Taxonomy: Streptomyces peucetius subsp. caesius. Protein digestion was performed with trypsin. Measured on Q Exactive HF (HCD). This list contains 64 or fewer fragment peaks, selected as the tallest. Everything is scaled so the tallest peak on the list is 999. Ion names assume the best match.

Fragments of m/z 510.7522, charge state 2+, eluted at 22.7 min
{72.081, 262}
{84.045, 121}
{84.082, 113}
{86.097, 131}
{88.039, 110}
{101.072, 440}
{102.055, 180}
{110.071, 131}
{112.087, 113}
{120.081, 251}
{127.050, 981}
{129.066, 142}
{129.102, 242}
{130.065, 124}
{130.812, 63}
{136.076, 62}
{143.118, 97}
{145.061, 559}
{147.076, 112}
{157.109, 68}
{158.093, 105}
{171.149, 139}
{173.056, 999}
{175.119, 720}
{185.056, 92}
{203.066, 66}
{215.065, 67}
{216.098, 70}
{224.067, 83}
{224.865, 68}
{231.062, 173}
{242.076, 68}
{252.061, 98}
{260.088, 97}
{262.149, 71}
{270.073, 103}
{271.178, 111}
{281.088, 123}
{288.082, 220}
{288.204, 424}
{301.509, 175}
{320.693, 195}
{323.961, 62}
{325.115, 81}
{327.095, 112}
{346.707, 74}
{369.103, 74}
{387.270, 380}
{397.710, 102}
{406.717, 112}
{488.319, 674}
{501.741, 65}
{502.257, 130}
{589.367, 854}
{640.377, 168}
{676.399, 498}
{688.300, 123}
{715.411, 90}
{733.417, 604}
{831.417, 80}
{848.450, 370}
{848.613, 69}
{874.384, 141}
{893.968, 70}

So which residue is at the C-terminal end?
Arginine, symbol R.

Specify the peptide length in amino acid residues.
The peptide is 10 residues long.

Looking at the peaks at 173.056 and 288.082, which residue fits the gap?
It works out to 115.026, which fits aspartate (D) (residue mass 115.027).

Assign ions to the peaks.
175.119 y1
288.204 y2
387.270 y3
488.319 y4
589.367 y5
676.399 y6
733.417 y7
848.450 y8
173.056 b2
288.082 b3
157.109 y1-H2O
158.093 y1-NH3
271.178 y2-NH3
715.411 y7-H2O
831.417 y8-NH3
270.073 b3-H2O
327.095 b4-H2O
145.061 a2
260.088 a3
501.741 prec-H2O^2+
203.066 int(DD-CO)
231.062 int(DD)
72.081 imm. V
86.097 imm. L/I
88.039 imm. D
112.087 imm. R-NH3

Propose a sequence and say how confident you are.
GDDGSTTVLR (very high, 99%)

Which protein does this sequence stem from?
Isocitrate dehydrogenase [NADP] (OGH68_02870, A0ABY6I0M4), residues 202 to 211.

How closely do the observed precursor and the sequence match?
Calculation gives m/z 510.7515, hence an error of +1.5 ppm.

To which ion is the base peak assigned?
The signal at m/z 173.056 corresponds to b2, namely the first 2 residues (GD), charge 1+.